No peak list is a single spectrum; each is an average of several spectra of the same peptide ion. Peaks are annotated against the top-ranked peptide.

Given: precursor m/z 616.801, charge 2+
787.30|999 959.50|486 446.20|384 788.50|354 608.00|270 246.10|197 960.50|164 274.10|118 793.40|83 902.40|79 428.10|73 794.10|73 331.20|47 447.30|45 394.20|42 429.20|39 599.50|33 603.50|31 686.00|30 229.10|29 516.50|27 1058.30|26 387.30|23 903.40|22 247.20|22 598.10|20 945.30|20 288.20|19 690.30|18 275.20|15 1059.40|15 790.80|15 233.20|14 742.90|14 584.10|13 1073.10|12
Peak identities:
288.20 → y2 +IR
387.30 → y3 +V
516.50 → y4 +E
603.50 → y5 +S
787.30 → y7 +PS
394.20 → y7++
902.40 → y8 +D
959.50 → y9 +G
274.10 → b2 +C(cam)L
331.20 → b3 +G
446.20 → b4 +D
1058.30 → b10
428.10 → b4-H2O
246.10 → a2
608.00 → p-H2O++
447.30 → b4 M+1
903.40 → y8 M+1
960.50 → y9 M+1
1059.40 → b10 M+1
Potential peptides:
1. C(cam)LGDPSSEVIR, probability 99%
PTMs: carbamidomethylation on C1; Chemical formula: C50H85N15O19S; Monoisotopic mass: 1231.5867 Da; Source protein: eIF-2-alpha kinase activator gcn1 (gcn1, Q10105); Position in protein: 2335-2345; Protein's organism: Schizosaccharomyces pombe

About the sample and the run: The sample comes from Schizosaccharomyces pombe. These are CID spectra. Fragment masses are of low resolution, good to about 0.5 m/z.